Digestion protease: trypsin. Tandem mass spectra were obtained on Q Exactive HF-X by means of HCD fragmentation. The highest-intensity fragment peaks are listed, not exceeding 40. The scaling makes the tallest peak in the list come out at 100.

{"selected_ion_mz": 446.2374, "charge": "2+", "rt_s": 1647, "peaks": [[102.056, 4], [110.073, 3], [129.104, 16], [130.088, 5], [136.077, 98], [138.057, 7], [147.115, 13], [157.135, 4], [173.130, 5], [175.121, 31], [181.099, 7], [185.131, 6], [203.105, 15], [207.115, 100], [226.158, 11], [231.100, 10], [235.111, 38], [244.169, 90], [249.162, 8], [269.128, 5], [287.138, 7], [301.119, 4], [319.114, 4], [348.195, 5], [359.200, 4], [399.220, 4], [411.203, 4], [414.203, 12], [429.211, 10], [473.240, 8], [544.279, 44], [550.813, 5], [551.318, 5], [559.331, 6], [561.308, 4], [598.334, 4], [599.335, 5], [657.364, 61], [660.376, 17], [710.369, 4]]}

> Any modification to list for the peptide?
Nope.

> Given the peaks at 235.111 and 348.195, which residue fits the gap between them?
A residue mass of 113.084, that of leucine or isoleucine (L/I), matches the observed gap of 113.084.

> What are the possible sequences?
AYIANDPK - 0.99

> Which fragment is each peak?
129.10 y1-H2O; 130.09 y1-NH3; 136.08 Imm-Y; 147.12 y1; 157.14 IA-CO internal; 185.13 IA internal; 207.12 a2; 226.16 y2-H2O; 235.11 b2; 244.17 y2; 301.12 AND internal; 348.20 b3; 359.20 y3; 414.20 IAND internal; 473.24 y4; 544.28 y5; 657.36 y6

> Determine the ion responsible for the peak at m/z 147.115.
m/z 147.115 is due to y1, that is, the last residue (K), charge 1+.

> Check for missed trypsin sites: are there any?
The peptide contains none.